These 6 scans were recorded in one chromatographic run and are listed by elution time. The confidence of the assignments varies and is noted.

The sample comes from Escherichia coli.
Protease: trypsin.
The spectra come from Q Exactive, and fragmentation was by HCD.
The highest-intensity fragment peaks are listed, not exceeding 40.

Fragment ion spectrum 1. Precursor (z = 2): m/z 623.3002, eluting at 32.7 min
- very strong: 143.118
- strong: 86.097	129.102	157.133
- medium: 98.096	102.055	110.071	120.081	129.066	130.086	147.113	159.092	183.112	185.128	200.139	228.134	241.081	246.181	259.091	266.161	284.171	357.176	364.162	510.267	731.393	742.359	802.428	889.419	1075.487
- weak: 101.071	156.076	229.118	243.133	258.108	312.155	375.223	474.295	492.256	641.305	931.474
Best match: (cam)-LGEFTMPEHK
Estimated confidence: 0.85
PTMs: carbamidomethylation on the N-terminus
Theoretical neutral mass: 1244.5860 Da
Precursor error: -0.1 ppm
Backbone bonds with an ion: 8 of 9
Peak annotations: 147.113: y1, 284.171: y2, 510.267: y4, 641.305: y5, 742.359: y6, 889.419: y7, 1075.487: y9, 228.134: b2, 357.176: b3, 129.102: y1-H2O, 130.086: y1-NH3, 266.161: y2-H2O, 492.256: y4-H2O, 312.155: y5-H2O++, 143.118: a1, 200.139: a2, 364.162: PEH internal, 86.097: L/I immonium, 102.055: E immonium, 110.071: H immonium, 120.081: F immonium

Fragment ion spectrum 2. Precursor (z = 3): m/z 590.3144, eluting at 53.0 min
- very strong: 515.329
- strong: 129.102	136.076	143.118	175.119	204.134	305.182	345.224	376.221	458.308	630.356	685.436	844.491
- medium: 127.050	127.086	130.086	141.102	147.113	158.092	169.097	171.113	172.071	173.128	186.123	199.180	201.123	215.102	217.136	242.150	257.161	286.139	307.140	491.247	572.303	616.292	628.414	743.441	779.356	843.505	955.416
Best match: (cam)-VTDKDYFGTGLGIAVR
Estimated confidence: 0.35
Next best: VTDK(cam)DYFGTGLGIAVR [0.20]; VTD(cam)KDYFGTGLGIAVR [0.10]; VTDKD(cam)YFGTGLGIAVR [0.10]
The peaks do not settle the modification site.
Peak annotations (top candidate): 175.119: y1, 345.224: y3, 458.308: y4, 515.329: y5, 628.414: y6, 685.436: y7, 843.505: y9, 616.292: b5, 779.356: b6, 158.092: y1-NH3, 257.161: y2-NH3, 129.102: a1, 143.118: GL-CO internal, 171.113: GL internal, 242.150: GIA internal, 136.076: Y immonium

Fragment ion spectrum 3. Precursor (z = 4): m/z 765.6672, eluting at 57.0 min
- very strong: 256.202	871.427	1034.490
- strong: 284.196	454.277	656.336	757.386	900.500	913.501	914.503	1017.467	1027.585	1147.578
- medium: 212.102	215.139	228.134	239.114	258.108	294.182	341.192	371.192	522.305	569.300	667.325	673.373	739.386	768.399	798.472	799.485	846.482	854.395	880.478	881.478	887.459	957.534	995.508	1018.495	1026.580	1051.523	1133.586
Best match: KLLAEAGYTADKPLTINLLYNTSDLH(cam)K
Estimated confidence: 0.40
Peak annotations: 341.192: y2, 454.277: y3, 569.300: y4, 656.336: y5, 757.386: y6, 871.427: y7, 1034.490: y8, 1147.578: y9, 1133.586: b11, 900.500: b17++, 854.395: y7-NH3, 1017.467: y8-NH3, 215.139: LT internal, 228.134: IN internal, 258.108: EAG internal

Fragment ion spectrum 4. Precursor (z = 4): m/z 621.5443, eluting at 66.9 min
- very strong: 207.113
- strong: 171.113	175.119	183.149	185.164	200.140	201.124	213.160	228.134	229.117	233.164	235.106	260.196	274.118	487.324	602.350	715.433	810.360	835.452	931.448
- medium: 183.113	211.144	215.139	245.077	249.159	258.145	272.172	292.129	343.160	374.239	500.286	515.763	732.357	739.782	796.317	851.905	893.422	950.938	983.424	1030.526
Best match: LGSFLDM(ox)SDDDRDFHIDINIK at M+1
Estimated confidence: 0.90
PTMs: oxidation on M7
Theoretical neutral mass: 2481.1482 Da
Backbone bonds with an ion: 9 of 20
Peak annotations: 260.196: y2, 374.239: y3, 487.324: y4, 602.350: y5, 715.433: y6, 500.286: y8++, 851.905: y14++, 171.113: b2, 258.145: b3, 274.118: GSF-H2O internal, 292.129: GSF internal, 343.160: DIN internal

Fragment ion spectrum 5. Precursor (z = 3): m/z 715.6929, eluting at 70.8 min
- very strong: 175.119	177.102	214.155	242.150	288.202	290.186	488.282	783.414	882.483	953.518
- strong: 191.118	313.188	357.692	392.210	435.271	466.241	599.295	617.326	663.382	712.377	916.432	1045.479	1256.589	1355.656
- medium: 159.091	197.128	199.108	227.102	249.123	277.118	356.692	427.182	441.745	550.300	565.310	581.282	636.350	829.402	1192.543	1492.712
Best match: (cam)-FIGSHLAVAFESDPEAEIR
Estimated confidence: 0.70
Next best: FIGSH(cam)LAVAFESDPEAEIR [0.05]
The peaks do not settle the modification site.
Peak annotations (top candidate): 175.119: y1, 288.202: y2, 488.282: y4, 617.326: y5, 357.692: y6++, 829.402: y7, 916.432: y8, 1045.479: y9, 1192.543: y10, 599.295: b5, 712.377: b6, 356.692: b6++, 783.414: b7, 392.210: b7++, 882.483: b8, 441.745: b8++, 953.518: b9, 581.282: b5-H2O, 177.102: a1, 290.186: a2, 199.108: PE-CO internal, 227.102: PE internal, 242.150: AVA internal, 249.123: FE-CO internal, 277.118: FE internal, 427.182: PEAE internal

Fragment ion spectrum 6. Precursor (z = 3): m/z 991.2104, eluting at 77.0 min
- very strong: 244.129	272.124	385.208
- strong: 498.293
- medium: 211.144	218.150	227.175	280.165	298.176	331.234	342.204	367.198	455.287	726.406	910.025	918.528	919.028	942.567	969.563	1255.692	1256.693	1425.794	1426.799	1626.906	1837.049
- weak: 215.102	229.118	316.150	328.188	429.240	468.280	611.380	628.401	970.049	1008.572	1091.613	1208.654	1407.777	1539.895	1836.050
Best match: no reliable match